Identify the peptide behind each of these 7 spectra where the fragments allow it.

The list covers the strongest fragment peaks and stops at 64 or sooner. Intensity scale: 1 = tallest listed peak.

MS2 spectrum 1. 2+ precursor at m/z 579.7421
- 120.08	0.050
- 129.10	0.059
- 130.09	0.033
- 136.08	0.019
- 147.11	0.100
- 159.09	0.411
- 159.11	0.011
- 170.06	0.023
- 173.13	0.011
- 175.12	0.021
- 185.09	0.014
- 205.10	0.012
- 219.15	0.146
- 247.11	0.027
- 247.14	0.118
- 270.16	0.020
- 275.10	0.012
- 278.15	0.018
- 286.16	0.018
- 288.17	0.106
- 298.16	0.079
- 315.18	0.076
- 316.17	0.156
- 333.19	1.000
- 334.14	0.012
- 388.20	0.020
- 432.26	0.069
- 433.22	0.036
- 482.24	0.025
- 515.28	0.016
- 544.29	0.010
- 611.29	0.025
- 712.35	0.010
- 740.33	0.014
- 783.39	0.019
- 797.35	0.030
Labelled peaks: {"y1 +K": 147.11, "y2 +M": 278.15, "y4 +GF": 482.24, "y5 +E": 611.29, "y6 +E": 740.33, "y7 +G": 797.35, "b2 +(pyro)-QY": 275.10, "y1-H2O": 129.10, "y1-NH3": 130.09, "a2": 247.11, "a3": 334.14, "F immonium": 120.08, "Y immonium": 136.08}
Assignment: (pyro)-QYSGEEGFMK
Estimated confidence: 90%
Competing matches: none in contention
Elemental formula: C51H71N11O18S
Measured neutral mass: 1157.470 Da
Residues the ladder does not order: Q1-Y2, G7-F8

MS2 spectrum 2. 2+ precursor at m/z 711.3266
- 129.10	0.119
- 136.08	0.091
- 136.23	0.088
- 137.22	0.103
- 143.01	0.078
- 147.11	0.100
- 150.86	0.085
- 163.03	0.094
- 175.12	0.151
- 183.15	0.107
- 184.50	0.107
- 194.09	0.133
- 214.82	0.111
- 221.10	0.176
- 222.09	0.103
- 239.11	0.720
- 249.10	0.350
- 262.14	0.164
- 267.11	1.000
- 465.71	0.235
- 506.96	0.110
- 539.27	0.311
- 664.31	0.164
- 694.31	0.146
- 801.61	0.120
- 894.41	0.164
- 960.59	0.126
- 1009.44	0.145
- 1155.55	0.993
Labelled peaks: {"y1 +K": 147.11, "y2 +D": 262.14, "y6": 694.31, "y10": 1155.55, "b2 +HE": 267.11, "b8 2+": 465.71, "y1-H2O": 129.10, "b2-H2O": 249.10, "a2": 239.11, "internal-PINHSD": 664.31}
Assignment: HEPINHSDMVDK
Estimated confidence: 90%
Competing matches: none in contention
Elemental formula: C59H92N18O21S
Measured neutral mass: 1420.639 Da
Residues the ladder does not order: H1-E2, P3-H6, S7-D8, M9-V10

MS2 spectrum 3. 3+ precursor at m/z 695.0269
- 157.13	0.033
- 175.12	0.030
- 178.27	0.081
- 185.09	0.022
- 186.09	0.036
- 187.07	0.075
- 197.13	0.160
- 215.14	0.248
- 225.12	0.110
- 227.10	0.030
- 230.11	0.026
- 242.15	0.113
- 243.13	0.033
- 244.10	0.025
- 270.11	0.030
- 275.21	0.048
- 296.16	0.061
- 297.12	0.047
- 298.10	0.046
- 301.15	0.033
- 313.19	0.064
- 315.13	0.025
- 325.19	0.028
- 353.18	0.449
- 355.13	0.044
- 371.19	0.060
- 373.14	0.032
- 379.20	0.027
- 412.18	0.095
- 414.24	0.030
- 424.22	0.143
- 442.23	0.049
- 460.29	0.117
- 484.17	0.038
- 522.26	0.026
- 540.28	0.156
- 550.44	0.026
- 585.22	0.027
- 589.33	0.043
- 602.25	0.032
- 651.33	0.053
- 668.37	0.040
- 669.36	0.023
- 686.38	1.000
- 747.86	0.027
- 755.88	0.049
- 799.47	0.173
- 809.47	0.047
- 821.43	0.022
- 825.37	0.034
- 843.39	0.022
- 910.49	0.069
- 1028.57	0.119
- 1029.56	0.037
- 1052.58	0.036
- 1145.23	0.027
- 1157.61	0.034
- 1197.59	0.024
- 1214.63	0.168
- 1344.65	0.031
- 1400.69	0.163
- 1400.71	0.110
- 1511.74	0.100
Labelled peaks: {"y2 +KK": 275.21, "y4 +GQ": 460.29, "y5 +E": 589.33, "y6 +P": 686.38, "y7 +L": 799.47, "y9 +TQ": 1028.57, "y10 +E": 1157.61, "y11 +G": 1214.63, "y13 +GE": 1400.69, "y15 2+ +LQ": 821.43, "b2 +EL": 243.13, "b3 +Q": 371.19, "b4 +A": 442.23, "y6-H2O": 668.37, "y6-NH3": 669.36, "y8-NH3": 910.49, "y14-NH3": 1511.74, "y14-H2O 2+": 755.88, "b2-H2O": 225.12, "b3-H2O": 353.18, "b4-H2O": 424.22, "a2": 215.14, "a4": 414.24, "internal-QG": 186.09, "internal-GE": 187.07, "internal-PE": 227.10, "internal-TQ": 230.11, "internal-LQ": 242.15, "internal-LQA": 313.19, "internal-QGE": 315.13, "internal-GEGE": 373.14, "internal-PEGQ": 412.18, "internal-PEGQK": 540.28}
Assignment: ELQALQGEGETQLPEGQKK
Estimated confidence: 99%
Competing matches: none in contention
Elemental formula: C88H147N25O33
Measured neutral mass: 2082.059 Da
Residues the ladder does not order: E1-L2, L5-Q6, G7-E8, T11-Q12, G16-Q17

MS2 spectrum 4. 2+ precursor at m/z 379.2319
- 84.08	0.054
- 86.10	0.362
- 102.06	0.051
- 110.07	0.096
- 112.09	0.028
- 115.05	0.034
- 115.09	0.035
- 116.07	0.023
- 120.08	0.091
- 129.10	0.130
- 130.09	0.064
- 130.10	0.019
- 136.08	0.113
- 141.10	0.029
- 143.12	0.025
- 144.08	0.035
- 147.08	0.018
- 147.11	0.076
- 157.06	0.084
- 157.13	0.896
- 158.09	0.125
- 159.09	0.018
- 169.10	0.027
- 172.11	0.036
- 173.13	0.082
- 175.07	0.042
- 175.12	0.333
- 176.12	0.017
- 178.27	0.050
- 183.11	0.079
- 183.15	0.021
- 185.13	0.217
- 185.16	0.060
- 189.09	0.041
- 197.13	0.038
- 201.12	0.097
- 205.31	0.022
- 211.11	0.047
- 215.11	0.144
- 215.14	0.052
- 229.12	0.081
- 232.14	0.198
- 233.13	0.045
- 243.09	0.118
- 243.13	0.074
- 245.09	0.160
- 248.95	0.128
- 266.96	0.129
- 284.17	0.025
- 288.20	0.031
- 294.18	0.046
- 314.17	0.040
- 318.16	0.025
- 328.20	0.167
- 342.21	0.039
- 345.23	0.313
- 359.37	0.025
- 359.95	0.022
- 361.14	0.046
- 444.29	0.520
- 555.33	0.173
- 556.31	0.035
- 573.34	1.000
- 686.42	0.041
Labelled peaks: {"y1 +R": 175.12, "y2 +G": 232.14, "y3 +L": 345.23, "y4 +V": 444.29, "y5 +E": 573.34, "y6 +L": 686.42, "b2 +AL": 185.13, "b3 +E": 314.17, "y1-NH3": 158.09, "y2-NH3": 215.11, "y3-NH3": 328.20, "y5-H2O": 555.33, "y5-NH3": 556.31, "a2": 157.13, "internal-EV-CO": 201.12, "internal-EV-H2O": 211.11, "internal-LE-CO": 215.14, "internal-EV": 229.12, "internal-LE": 243.13, "internal-LEV": 342.21, "L/I immonium": 86.10, "E immonium": 102.06, "R-NH3 immonium": 112.09, "y1 isotope": 176.12}
Assignment: ALEVLGR
Estimated confidence: 99%
Competing matches: none in contention
Elemental formula: C33H60N10O10
Measured neutral mass: 756.449 Da
Residues the ladder does not order: none

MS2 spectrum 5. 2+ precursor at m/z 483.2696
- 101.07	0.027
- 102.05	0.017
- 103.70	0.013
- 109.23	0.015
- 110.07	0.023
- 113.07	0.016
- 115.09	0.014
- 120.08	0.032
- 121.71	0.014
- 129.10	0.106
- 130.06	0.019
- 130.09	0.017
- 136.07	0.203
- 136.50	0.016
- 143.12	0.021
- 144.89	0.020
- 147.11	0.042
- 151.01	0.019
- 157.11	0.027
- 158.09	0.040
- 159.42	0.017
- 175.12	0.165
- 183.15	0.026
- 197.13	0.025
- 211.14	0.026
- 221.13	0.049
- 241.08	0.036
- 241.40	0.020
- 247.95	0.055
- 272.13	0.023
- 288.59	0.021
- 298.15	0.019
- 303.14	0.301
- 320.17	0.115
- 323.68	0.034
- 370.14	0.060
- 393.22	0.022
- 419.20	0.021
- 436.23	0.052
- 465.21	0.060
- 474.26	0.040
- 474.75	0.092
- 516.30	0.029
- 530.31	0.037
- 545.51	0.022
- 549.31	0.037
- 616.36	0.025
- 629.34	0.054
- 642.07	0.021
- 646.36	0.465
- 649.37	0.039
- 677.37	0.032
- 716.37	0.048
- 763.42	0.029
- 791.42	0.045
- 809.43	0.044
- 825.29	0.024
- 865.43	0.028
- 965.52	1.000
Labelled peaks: {"y1 +R": 175.12, "y3 +FN": 436.23, "y4 +L": 549.31, "y5 +P": 646.36, "y5 2+": 323.68, "b2 +YR": 320.17, "b4 +PL": 530.31, "b5 +F": 677.37, "b6 +N": 791.42, "y1-H2O": 157.11, "y1-NH3": 158.09, "y2-NH3": 272.13, "y3-NH3": 419.20, "y5-NH3": 629.34, "y6-NH3 2+": 393.22, "b2-NH3": 303.14, "a6": 763.42, "prec-H2O 2+": 474.26, "prec-NH3 2+": 474.75, "prec": 965.52, "internal-PL-CO": 183.15, "internal-PL": 211.14, "F immonium": 120.08, "Y immonium": 136.07}
Assignment: YRPLFNR
Estimated confidence: 95%
Competing matches: none in contention
Elemental formula: C45H68N14O10
Measured neutral mass: 964.525 Da
Residues the ladder does not order: Y1-R2

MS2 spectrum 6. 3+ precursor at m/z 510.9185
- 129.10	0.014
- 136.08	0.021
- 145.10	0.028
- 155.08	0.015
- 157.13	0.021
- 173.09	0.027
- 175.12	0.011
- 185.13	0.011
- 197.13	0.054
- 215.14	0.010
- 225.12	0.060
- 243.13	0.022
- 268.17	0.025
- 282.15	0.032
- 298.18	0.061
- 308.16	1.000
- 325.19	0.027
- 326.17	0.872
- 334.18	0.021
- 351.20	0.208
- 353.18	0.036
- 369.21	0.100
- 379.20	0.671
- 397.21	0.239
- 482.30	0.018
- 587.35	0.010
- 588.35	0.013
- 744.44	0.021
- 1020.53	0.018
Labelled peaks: {"y1-H2O": 129.10, "Y immonium": 136.08}
Assignment: ASFHELYNMYKK
Estimated confidence: 60%
Competing matches: anything else (40%)
Measured neutral mass: 1529.734 Da

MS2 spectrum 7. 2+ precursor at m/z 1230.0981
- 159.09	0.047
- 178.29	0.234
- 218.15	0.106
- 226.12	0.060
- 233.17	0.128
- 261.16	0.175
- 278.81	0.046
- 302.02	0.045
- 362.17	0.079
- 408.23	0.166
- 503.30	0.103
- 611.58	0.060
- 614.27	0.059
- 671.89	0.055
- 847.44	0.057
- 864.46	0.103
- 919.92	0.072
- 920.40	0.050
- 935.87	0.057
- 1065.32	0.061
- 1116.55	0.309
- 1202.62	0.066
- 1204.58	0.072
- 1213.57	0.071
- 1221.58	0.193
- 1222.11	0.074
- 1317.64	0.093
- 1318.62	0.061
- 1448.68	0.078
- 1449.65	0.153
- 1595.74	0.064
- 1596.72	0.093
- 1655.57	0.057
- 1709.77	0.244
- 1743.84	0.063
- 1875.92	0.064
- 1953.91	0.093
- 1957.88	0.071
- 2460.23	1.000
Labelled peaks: {"y2 +AK": 218.15, "y4 +WV": 503.30, "y10": 1116.55, "y12 +NS": 1317.64, "y13 +M": 1448.68, "y14 +F": 1595.74, "y15 +N": 1709.77, "b2 +FL": 261.16, "b3 +F": 408.23, "b7": 864.46, "b7-NH3": 847.44, "a2": 233.17, "prec-NH3 2+": 1221.58, "internal-FVD": 362.17, "W immonium": 159.09}
Assignment: FLFVDKNFMNSPMAQADWVAK
Estimated confidence: 90%
Competing matches: none in contention
Elemental formula: C114H167N27O30S2
Measured neutral mass: 2458.182 Da
Residues the ladder does not order: F1-L2, V4-K6, N10-S11, P12-D17, W18-V19, A20-K21

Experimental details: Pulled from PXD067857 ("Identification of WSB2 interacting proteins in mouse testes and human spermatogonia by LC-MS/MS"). Species in the dataset: Homo sapiens and Mus musculus. Conditions of this sample: material: testis lysate; treatment: control IgG pull-down. Digestion protease: trypsin. The measurements were made on Orbitrap Fusion Lumos. Multiply charged fragments may be listed at their singly charged m/z, since the data were charge-deconvoluted.